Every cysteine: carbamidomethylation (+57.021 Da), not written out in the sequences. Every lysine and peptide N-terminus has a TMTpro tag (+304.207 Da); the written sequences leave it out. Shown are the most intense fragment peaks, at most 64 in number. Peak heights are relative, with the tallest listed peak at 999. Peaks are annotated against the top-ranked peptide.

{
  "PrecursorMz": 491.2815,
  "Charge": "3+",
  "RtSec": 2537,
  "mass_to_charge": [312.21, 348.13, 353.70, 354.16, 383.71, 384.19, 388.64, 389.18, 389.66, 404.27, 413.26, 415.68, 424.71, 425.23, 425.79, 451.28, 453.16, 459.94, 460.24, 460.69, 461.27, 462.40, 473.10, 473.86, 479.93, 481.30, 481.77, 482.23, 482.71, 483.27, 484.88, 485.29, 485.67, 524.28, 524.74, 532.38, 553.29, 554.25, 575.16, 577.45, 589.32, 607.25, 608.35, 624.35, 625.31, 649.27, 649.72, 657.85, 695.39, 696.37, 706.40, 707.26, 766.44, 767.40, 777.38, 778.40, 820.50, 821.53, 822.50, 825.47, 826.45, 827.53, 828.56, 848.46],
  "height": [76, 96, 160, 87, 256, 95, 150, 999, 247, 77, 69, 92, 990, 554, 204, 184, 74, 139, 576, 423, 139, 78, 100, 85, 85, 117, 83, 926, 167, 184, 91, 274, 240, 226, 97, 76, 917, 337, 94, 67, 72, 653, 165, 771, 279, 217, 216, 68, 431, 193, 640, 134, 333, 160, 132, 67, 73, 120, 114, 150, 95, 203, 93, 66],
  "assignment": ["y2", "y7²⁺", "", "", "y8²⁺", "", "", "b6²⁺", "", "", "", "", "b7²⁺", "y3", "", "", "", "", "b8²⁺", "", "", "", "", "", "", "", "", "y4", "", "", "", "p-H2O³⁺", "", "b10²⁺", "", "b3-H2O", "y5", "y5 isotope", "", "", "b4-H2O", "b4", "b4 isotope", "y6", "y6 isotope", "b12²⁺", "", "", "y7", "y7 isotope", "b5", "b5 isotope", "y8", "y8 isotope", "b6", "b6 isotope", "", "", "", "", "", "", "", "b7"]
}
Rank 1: GSTGVAAAAGLHR [0.99]
Modified residues: only the fixed ones | Calculated monoisotopic mass: 1470.8228 Da | Precursor mass error: -0.1 ppm | Backbone bonds with an ion: 9 of 12 | Protein: Alpha-N-acetylglucosaminidase (NAGLU, A0A5F8AMJ9) | Protein positions: 79-91 | Precursor neutral mass: 1470.823 Da | Order not shown by the fragments: G1-G4

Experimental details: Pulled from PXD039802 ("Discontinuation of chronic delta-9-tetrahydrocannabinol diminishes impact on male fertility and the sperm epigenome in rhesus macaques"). organism=Macaca mulatta. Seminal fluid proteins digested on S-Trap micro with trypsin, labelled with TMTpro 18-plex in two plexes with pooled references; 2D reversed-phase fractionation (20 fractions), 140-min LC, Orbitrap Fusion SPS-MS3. Experimental condition: run type: fraction series; material: seminal fluid; mixed conditions: pre-THC, moderate THC, heavy THC and post-discontinuation samples plus pooled reference. The proteins had been digested by trypsin. Spectra from Orbitrap Fusion. Fragment tolerance: 0.5 m/z.